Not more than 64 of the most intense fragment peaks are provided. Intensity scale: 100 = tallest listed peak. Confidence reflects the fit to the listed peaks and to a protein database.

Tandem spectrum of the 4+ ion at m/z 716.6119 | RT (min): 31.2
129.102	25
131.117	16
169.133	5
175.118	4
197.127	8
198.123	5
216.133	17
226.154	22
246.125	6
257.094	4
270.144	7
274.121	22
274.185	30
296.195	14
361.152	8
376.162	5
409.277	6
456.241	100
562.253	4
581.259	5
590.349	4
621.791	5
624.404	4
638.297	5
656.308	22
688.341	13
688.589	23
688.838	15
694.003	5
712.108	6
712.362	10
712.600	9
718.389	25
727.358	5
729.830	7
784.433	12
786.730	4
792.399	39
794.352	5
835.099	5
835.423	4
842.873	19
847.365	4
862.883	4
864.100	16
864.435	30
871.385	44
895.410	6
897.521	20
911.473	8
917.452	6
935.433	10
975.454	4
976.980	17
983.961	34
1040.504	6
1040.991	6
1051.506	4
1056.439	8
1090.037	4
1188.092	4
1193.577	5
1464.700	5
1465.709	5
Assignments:
y1 +R 175.118
y2 +V 274.185
y8 911.473
y8^2 456.241
y11^2 +SED 621.791
y13^2 +SE 729.830
y14^2 +E 794.352
y15^2 +P 842.873
y15^3 562.253
y16^2 +G 871.385
y16^3 581.259
y17^2 +K 935.433
y18^2 +P 983.961
y18^3 656.308
y19^2 +L 1040.504
y19^3 694.003
y20^2 +V 1090.037
y22^2 +PV 1188.092
y22^3 792.399
y23^3 +K 835.099
y25^3 +C[Carbamidomethyl]S 917.452
y25^4 688.341
b2 +IC[Carbamidomethyl] 274.121
b3 +S 361.152
b7 784.433
b8 +L 897.521
b11^2 +PKG 590.349
b18^2 976.980
y18-NH3^2 975.454
b22-H2O^2 1193.577
a2 246.125
prec-H2O^4 712.108
prec-NH3^4 712.362
PV-CO internal 169.133
PV internal 197.127
SK-H2O internal 198.123
SK internal 216.133
KP internal 226.154
PVV internal 296.195
C[Carbamidomethyl]SK internal 376.162
PVVL internal 409.277
y25^4 iso1 688.589
y25^4 iso2 688.838
Likeliest peptide: IC[Carbamidomethyl]SKPVVLPKGPESESEDHRASGEVR
Conf.: confident
Not ruled out: nothing close
Chemical formula: C120H199N37O42S
Calculated mass: 2862.4294 Da
Bonds covered: 16 of 25
Protein match: DNA-dependent protein kinase catalytic subunit (PRKDC, P78527)
Location: 490-515
Protein's organism: Homo sapiens
Residues whose order the peaks leave open: P5-V6, S14-E15, S16-D18, H19-E24

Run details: Species: Homo sapiens. The enzyme used for digestion was trypsin. Peptides were fragmented with HCD.